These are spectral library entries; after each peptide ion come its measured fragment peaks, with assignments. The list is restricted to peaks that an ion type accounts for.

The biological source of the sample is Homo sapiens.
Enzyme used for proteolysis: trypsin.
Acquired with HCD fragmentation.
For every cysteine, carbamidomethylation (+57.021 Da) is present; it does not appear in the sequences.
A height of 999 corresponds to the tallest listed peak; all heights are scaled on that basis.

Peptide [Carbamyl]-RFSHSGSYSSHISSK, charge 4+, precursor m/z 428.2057
129.102, 999 (y1-H2O)
130.086, 471 (y1-NH3)
136.076, 418 (Imm-Y)
147.113, 431 (y1)
234.145, 273 (y2)
286.138, 372 (b4 2+)
321.177, 615 (y3)
392.678, 267 (b7-H2O 2+)
401.684, 233 (b7 2+)
423.703, 358 (p-H2O 4+)
423.952, 233 (p-NH3 4+)
434.214, 486 (b3)
434.263, 455 (y4)
517.723, 279 (b9-H2O 2+)
561.240, 300 (b10-H2O 2+)
745.384, 441 (y7)
Match confidence: confident, 99%

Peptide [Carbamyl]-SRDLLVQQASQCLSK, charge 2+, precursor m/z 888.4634
129.103, 264 (y1-H2O)
147.113, 183 (y1)
234.144, 249 (y2)
347.228, 154 (y3)
507.259, 200 (y4)
628.339, 252 (b5)
727.406, 439 (b6)
793.390, 171 (y7)
855.471, 216 (b7)
879.452, 224 (p-H2O 2+)
879.943, 999 (p-NH3 2+)
921.445, 100 (y8)
1049.502, 274 (y9)
1054.555, 198 (b9)
1148.587, 101 (y10)
1269.672, 189 (b11)
1542.753, 199 (b13)
Match confidence: probable, 90%